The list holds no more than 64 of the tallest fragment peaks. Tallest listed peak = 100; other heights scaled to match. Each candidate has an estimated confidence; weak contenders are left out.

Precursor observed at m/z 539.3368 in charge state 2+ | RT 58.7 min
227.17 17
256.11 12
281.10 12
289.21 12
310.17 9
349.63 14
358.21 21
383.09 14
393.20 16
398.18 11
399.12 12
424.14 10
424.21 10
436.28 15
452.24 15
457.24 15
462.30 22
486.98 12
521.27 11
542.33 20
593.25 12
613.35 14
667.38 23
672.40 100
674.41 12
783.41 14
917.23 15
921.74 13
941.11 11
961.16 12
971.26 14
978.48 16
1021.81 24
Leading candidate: LIAIPIFYK [weak]; else IIAIPIFYK [weak]
The sequence fits with Ile and with Leu.
Measured neutral mass: 1076.659 Da
Interpreted peaks for the first candidate: b2 at 227.17; y2 at 310.17; y3 at 457.24; y5 at 667.38

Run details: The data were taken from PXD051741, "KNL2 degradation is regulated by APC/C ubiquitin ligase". In terms of species, the sample is from Arabidopsis thaliana. Sample conditions: extract: IgG bead affinity purification, in-gel tryptic digest. Proteolysis was carried out with trypsin. What were the spectra measured on? maXis.